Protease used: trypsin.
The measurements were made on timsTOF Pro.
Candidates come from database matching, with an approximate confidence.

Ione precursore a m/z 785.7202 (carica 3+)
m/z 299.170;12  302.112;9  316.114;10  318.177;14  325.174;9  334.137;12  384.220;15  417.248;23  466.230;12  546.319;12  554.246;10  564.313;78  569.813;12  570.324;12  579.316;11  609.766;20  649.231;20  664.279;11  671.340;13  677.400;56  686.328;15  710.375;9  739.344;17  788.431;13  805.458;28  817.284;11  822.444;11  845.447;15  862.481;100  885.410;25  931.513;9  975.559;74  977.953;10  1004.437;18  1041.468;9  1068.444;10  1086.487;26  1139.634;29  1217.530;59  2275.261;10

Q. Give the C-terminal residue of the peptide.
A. K = lysine.

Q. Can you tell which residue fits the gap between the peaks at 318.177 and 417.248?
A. The distance between the peaks is 99.071, which fits the residue mass of valine (V), 99.068.

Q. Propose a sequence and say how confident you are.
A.
* NVGIWDAESNMYLGQIFVNGK | firm

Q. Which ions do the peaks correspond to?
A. internal LGQ (299.170) | internal WD (302.112) | internal DAE (316.114) | y(3)+ (318.177) | b(4)+ (384.220) | y(4)+ (417.248) | y(5)+ (564.313) | y(10)++ (569.813) | y(6)+ (677.400) | b(7)-NH3+ (739.344) | y(7)-NH3+ (788.431) | y(7)+ (805.458) | y(8)-NH3+ (845.447) | y(8)+ (862.481) | b(8)+ (885.410) | y(9)+ (975.559) | y(17)-NH3++ (977.953) | b(10)+ (1086.487) | b(11)+ (1217.530)

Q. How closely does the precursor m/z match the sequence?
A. The deviation from the calculated m/z of 785.7194 is +1.0 ppm.

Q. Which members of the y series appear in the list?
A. y3, y4, y5, y6, y7, y8, y9 and y10.